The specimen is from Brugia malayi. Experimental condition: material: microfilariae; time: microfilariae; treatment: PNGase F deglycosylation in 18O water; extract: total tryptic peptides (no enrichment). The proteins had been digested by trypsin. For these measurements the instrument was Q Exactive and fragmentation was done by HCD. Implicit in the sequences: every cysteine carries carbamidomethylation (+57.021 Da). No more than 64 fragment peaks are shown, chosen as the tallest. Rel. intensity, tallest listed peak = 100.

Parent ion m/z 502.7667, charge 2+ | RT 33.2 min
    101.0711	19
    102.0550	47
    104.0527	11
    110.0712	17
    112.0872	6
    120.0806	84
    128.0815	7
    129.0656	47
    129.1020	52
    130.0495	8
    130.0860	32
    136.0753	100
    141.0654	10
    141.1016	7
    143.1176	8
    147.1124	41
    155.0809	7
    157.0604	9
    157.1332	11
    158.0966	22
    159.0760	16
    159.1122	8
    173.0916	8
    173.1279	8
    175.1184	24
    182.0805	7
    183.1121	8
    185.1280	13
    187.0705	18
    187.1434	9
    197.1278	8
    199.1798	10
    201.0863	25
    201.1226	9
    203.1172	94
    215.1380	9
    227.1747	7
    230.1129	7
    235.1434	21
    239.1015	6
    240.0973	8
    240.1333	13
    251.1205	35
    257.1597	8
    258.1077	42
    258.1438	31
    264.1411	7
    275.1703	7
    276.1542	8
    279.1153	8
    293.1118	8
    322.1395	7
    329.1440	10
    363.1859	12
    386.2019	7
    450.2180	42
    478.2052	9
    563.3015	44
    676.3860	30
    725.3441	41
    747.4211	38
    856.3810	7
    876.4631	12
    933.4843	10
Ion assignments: 147.1124 is y1 +K | 276.1542 is y2 +E | 363.1859 is y3 +S | 450.2180 is y4 +S | 563.3015 is y5 +L | 676.3860 is y6 +L | 747.4211 is y7 +A | 876.4631 is y8 +E | 933.4843 is y9 +G | 129.0656 is b2 +AG | 258.1077 is b3 +E | 329.1440 is b4 +A | 129.1020 is y1-H2O | 130.0860 is y1-NH3 | 258.1438 is y2-H2O | 240.0973 is b3-H2O | 101.0711 is a2 | 230.1129 is a3 | 102.0550 is immonium E
Suggested sequence: AGEALLSSEK
Assignment confidence: high
Other contenders: nothing close
Calculated monoisotopic mass: 1003.5186 Da
Precursor mass error: +0.3 ppm
Explained intensity: 41%
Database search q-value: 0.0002
Protein match: BMA-XPO-1 (bma-xpo-1, A0A0H5S453)
Residues: 10-19
Species: Brugia malayi
Precursor neutral mass: 1003.519 Da
Residues the ladder does not order: none